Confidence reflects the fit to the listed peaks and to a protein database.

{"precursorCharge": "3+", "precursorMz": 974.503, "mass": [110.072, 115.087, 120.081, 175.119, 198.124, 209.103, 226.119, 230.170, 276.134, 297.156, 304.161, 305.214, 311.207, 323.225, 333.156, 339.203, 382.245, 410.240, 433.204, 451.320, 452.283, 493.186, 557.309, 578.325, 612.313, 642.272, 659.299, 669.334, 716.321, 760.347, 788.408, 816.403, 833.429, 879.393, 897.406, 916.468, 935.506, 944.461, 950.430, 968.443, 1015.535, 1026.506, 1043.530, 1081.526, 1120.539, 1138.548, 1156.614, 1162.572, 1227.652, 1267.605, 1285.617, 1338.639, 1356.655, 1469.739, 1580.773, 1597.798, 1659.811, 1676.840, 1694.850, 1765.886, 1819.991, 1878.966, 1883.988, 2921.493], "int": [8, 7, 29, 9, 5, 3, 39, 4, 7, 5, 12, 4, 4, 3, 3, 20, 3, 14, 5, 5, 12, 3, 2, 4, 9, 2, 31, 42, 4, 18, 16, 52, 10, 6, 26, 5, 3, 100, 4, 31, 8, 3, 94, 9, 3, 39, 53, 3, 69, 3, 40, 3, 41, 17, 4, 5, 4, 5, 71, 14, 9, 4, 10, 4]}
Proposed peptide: [TMTpro]-FC[Carbamidomethyl]GFQVLAPQIAFGIAHTPEEER
Estimated confidence: 0.99
Chemical formula: C127[13C]7H202N32[15N]2O37S; Theoretical neutral mass: 2920.4866 Da; Backbone bonds with an ion: 21 of 22; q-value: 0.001; Source protein: NAD(P)H dehydrogenase [quinone] 1 (NQO1, A0A9F2WJJ3); Precursor neutral mass: 2920.487 Da; Order taken from the database: P19-E20
Peak annotations: imm. H (110.072), imm. F (120.081), y1 (175.119), int(PQ-CO) (198.124), int(AH) (209.103), int(PQ) (226.119), int(FQ) (276.134), int(APQ) (297.156), y2 (304.161), whole tag (305.214), int(GFQ) (333.156), int(PQI) (339.203), int(LAPQ) (410.240), y3 (433.204), b1 (452.283), int(C[Carbamidomethyl]GFQ) (493.186), int(PQIAF) (557.309), b2 (612.313), y5-NH3 (642.272), y5 (659.299), b3 (669.334), y6 (760.347), a4 (788.408), b4 (816.403), y7-H2O (879.393), y7 (897.406), a5 (916.468), b5 (944.461), y8-H2O (950.430), y8 (968.443), a6 (1015.535), b6-NH3 (1026.506), b6 (1043.530), y9 (1081.526), y10-H2O (1120.539), y10 (1138.548), b7 (1156.614), b8 (1227.652), y11-H2O (1267.605), y11 (1285.617), y12-H2O (1338.639), y12 (1356.655), y13 (1469.739), y14-NH3 (1580.773), y14 (1597.798), y15-H2O (1676.840), y15 (1694.850), y16 (1765.886), y17 (1878.966), parent (2921.493)

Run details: The sample is from Python bivittatus. Sample conditions: material: heart ventricle tissue; mixed: pooled feeding timepoints (TMT multiplex). enzyme=trypsin. Recorded on Q Exactive HF-X. Fragment m/z values are singly charged equivalents where a charge could be assigned, and as recorded otherwise.